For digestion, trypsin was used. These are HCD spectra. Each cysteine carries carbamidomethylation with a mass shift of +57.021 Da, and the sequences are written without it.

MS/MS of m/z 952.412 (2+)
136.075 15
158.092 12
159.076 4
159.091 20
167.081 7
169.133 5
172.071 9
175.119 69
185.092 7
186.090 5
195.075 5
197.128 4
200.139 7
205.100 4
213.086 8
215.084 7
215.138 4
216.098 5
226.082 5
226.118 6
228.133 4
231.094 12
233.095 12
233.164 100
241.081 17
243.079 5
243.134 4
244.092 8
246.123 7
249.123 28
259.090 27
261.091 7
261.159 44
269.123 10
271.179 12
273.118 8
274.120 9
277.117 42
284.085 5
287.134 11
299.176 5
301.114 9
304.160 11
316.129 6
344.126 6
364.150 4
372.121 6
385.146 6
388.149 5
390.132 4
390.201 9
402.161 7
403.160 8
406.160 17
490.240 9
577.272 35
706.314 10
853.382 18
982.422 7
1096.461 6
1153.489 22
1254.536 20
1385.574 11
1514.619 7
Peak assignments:
175.119  y_1 +R
304.160  y_2 +E
490.240  y_3 +W
577.272  y_4 +S
706.314  y_5 +E
853.382  y_6 +F
982.422  y_7 +E
1096.461  y_8 +N
1153.489  y_9 +G
1254.536  y_10 +T
1385.574  y_11 +M
1514.619  y_12 +E
261.159  b_2 +LF
390.201  b_3 +E
158.092  y_1-NH3
287.134  y_2-NH3
233.164  a_2
159.076  int. TG
172.071  int. GN
205.100  int. MT-CO
215.084  int. MT-H2O
216.098  int. NE-CO
226.082  int. NE-H2O
233.095  int. MT
241.081  int. EE-H2O
243.079  int. EM-H2O
244.092  int. NE
246.123  int. SW-CO
249.123  int. FE-CO
259.090  int. EE
261.091  int. EM
273.118  int. TGN
274.120  int. SW
277.117  int. FE
301.114  int. GNE
316.129  int. WE
364.150  int. FES
372.121  int. EEM-H2O
388.149  int. FEE-H2O
390.132  int. EEM
402.161  int. TGNE
403.160  int. ESW
406.160  int. FEE
159.091  imm. W
Suggested sequence: LFEEMTGNEFESWER [99%]
PTMs: none | Theoretical neutral mass: 1902.8094 Da | Intensity explained: 83% | Cleavages seen: 13 of 14 | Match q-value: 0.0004 | Order not fixed by the main ion series: L1-F2